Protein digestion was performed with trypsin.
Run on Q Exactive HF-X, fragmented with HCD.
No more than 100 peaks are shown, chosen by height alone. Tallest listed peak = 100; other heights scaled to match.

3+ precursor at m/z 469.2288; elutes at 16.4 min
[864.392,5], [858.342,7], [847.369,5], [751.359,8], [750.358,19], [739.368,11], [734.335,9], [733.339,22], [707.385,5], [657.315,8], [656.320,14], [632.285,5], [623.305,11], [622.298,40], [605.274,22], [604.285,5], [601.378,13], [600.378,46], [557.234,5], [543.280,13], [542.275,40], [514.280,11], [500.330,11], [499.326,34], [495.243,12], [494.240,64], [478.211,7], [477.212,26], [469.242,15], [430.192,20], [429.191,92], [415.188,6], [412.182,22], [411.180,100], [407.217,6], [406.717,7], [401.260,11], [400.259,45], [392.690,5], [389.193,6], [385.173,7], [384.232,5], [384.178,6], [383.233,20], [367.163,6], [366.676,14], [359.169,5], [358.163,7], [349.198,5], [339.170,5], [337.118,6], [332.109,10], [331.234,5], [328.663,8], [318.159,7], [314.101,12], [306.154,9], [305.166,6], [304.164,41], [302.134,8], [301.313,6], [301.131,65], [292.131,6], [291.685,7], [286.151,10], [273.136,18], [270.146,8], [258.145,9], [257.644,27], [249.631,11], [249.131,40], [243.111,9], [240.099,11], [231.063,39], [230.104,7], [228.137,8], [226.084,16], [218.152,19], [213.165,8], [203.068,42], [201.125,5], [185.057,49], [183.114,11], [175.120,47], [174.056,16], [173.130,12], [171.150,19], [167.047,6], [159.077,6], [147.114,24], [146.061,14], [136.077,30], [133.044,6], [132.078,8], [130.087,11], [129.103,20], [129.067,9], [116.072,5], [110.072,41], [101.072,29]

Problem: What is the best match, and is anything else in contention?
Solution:
- HYQINQQW[+3.9949]ER - strong, 90%

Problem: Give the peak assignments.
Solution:
101.072 immonium Q
110.072 immonium H
136.077 immonium Y
175.120 y(1)
228.137 int IN
243.111 int NQ
273.136 a(2)
286.151 y(2)-H2O
292.131 int YQ
301.131 b(2)
302.134 b(2) isotope
304.164 y(2)
305.166 y(2) isotope
328.663 b(5)++
366.676 y(5)-H2O++
384.178 b(6)-NH3++
392.690 b(6)++
411.180 b(3)-H2O
412.182 b(3)-H2O isotope
429.191 b(3)
430.192 b(3) isotope
477.212 y(3)-NH3
494.240 y(3)
495.243 y(3) isotope
514.280 a(4)
542.275 b(4)
543.280 b(4) isotope
604.285 y(4)-H2O
605.274 y(4)-NH3
622.298 y(4)
623.305 y(4) isotope
656.320 b(5)
750.358 y(5)
751.359 y(5) isotope
847.369 y(6)-NH3

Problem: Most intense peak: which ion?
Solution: At m/z 411.180: b(3)-H2O, corresponding to the first 3 residues (HYQ), charge 1+ after loss of water.